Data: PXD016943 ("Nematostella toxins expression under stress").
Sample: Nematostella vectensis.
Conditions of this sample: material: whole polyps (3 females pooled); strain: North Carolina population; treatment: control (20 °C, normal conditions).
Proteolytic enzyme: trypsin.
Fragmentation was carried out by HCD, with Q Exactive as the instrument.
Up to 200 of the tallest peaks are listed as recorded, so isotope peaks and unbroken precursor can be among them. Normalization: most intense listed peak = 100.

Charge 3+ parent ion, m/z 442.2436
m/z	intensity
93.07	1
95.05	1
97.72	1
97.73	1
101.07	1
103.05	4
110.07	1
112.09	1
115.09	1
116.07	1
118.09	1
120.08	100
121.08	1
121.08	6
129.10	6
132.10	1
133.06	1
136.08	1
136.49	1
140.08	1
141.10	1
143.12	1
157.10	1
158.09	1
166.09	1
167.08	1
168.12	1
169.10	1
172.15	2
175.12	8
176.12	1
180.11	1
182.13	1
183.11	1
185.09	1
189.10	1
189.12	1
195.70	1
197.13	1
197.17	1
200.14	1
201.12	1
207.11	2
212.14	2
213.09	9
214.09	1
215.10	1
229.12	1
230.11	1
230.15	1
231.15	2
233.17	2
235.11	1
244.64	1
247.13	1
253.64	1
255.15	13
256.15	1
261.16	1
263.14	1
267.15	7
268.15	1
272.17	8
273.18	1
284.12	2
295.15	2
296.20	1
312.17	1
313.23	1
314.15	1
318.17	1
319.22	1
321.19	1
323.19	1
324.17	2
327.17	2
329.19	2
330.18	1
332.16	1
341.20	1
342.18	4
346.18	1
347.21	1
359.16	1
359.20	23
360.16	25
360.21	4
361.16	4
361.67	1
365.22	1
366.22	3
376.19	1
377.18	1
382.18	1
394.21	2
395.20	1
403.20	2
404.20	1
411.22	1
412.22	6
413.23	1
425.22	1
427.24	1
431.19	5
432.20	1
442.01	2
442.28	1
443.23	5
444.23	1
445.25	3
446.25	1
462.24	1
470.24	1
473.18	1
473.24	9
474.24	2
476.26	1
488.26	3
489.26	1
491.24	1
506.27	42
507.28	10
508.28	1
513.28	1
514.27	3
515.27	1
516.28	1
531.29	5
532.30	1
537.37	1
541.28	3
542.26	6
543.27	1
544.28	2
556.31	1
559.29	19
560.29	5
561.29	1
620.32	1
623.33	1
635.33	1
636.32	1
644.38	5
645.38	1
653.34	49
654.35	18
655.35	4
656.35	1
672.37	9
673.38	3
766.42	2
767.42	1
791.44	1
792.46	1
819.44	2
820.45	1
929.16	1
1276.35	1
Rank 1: KAPDFIFFSPR (99%)
Modified residues: none
Theoretical neutral mass: 1323.6976 Da
Precursor mass error: +8.6 ppm
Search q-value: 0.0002
From protein: FERM domain-containing protein (NEMVEDRAFT_v1g247943, A7SXF9)
Protein positions: 265-275
Residues whose order the peaks leave open: K1-A2, P3-D4
Peak labels: 112.09 R-17 immonium; 120.08 F immonium; 121.08 F immonium+i; 141.10 internal-AP-28; 157.10 internal-SP-28; 158.09 y1-17; 167.08 internal-SP-18; 169.10 internal-AP; 172.15 a2; 175.12 y1; 176.12 y1+i; 180.11 y3(2+); 182.13 b2-18; 183.11 b2-17; 185.09 internal-SP; 200.14 b2; 207.11 internal-FS-28; 213.09 internal-PD; 214.09 internal-PD+i; 233.17 internal-FI-28; 235.11 internal-FS; 244.64 y4-18(2+); 253.64 y4(2+); 255.15 y2-17; 256.15 y2-17+i; 261.16 internal-FI; 267.15 internal-FF-28; 268.15 internal-FF-28+i; 272.17 y2; 273.18 y2+i; 284.12 internal-APD; 295.15 internal-FF; 314.15 internal-FSP-18; 318.17 y5-18(2+); 327.17 y5(2+); 332.16 internal-FSP; 341.20 y3-18; 342.18 y3-17; 359.20 y3; 360.16 internal-PDF; 360.21 y3+i; 361.16 internal-PDF+i; 376.19 internal-DFI; 382.18 internal-FFS; 394.21 b4-18; 412.22 b4; 413.23 b4+i; 431.19 internal-APDF; 432.20 internal-APDF+i; 473.24 internal-PDFI; 474.24 internal-PDFI+i; 488.26 y4-18; 506.27 y4; 507.28 y4+i; 508.28 y4+2i; 531.29 a5; 532.30 a5+i; 541.28 b5-18; 542.26 b5-17; 543.27 b5-17+i; 559.29 b5; 560.29 b5+i; 635.33 y5-18; 636.32 y5-17; 644.38 a6; 645.38 a6+i; 653.34 y5; 654.35 y5+i; 655.35 y5+2i; 656.35 y5+3i; 672.37 b6; 673.38 b6+i; 766.42 y6; 767.42 y6+i; 819.44 b7; 820.45 b7+i